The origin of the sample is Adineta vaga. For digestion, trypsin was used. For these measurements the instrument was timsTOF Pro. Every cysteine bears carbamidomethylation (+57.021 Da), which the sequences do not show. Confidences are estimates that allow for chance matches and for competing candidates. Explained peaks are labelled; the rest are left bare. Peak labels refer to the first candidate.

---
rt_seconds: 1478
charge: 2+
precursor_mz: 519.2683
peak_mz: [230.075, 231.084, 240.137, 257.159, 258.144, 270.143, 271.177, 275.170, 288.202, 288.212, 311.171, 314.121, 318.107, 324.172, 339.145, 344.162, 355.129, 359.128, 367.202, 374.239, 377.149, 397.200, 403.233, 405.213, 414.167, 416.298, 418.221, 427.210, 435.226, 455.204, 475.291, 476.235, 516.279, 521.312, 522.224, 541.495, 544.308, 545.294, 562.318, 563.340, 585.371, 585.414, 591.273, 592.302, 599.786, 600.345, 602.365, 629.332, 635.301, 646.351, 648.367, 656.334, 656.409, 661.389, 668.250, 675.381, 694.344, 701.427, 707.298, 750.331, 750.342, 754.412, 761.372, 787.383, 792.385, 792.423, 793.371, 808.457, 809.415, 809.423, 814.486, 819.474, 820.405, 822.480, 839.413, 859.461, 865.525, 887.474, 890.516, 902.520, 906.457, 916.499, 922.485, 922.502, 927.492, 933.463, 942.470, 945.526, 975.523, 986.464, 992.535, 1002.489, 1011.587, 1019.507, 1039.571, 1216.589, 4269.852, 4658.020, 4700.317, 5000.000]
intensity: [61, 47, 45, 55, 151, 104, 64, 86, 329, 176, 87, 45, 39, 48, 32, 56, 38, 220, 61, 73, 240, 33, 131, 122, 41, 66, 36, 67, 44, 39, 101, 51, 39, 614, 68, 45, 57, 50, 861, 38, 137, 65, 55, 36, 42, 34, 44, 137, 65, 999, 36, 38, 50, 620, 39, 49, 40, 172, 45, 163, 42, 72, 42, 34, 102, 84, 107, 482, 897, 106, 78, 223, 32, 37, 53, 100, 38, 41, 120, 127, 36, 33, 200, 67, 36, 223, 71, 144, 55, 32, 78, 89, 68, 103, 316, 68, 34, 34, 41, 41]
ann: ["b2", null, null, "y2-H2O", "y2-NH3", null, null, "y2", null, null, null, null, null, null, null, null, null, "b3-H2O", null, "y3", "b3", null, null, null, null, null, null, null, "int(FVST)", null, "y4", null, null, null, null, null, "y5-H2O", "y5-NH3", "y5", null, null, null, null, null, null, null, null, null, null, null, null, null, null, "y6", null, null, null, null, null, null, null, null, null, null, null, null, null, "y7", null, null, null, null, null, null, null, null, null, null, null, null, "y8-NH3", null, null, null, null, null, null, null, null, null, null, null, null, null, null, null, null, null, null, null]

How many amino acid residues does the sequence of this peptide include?
Peptide length = 9 residues.

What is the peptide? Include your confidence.
#1 NDFVSTVQK - firm, 99%

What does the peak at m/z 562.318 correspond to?
The peak at m/z 562.318 is the ion y5, which here means the last 5 residues (STVQK), charge 1+.

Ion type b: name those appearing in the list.
b2 and b3.

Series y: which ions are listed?
y2, y3, y4, y5, y6 and y7.